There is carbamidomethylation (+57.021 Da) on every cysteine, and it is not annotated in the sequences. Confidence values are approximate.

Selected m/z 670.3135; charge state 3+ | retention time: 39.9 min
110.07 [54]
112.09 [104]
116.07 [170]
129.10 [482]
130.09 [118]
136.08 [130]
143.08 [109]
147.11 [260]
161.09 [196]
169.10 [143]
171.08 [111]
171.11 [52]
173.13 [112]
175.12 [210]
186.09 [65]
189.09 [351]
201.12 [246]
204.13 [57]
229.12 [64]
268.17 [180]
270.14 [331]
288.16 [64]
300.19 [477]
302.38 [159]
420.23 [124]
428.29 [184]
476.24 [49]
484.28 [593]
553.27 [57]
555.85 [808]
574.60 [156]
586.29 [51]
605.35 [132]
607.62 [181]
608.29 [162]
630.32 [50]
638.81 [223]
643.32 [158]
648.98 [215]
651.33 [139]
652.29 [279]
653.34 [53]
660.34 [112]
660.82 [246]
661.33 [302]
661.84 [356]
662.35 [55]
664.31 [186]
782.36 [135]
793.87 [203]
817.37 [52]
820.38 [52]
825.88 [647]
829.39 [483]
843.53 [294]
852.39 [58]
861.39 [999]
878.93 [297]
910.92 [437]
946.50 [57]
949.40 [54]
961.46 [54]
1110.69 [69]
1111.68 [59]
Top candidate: STVASMM(ox)HRQETVDCLK, 55%; or STVASM(ox)MHRQETVDCLK, 45%
Precursor neutral mass: 2007.919 Da
Labelled peaks (top candidate): 147.11 -> y1 +K, 420.23 -> y3 +CL, 643.32 -> y10²⁺, 782.36 -> y12²⁺ +MM(ox), 825.88 -> y13²⁺ +S, 861.39 -> y14²⁺ +A, 574.60 -> y14³⁺, 910.92 -> y15²⁺ +V, 607.62 -> y15³⁺, 961.46 -> y16²⁺ +T, 189.09 -> b2 +ST, 288.16 -> b3 +V, 129.10 -> y1-H2O, 130.09 -> y1-NH3, 793.87 -> y13-CH4SO²⁺, 817.37 -> y13-NH3²⁺, 829.39 -> y14-CH4SO²⁺, 852.39 -> y14-H2O²⁺, 878.93 -> y15-CH4SO²⁺, 171.08 -> b2-H2O, 270.14 -> b3-H2O, 161.09 -> a2, 648.98 -> parent-CH4SO³⁺, 664.31 -> parent-H2O³⁺, 110.07 -> Imm-H, 112.09 -> Imm-R-NH3

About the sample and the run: Sample from Homo sapiens. The sample: material: cultured breast cancer cells. The proteins had been digested by trypsin. Precursors were fragmented using HCD.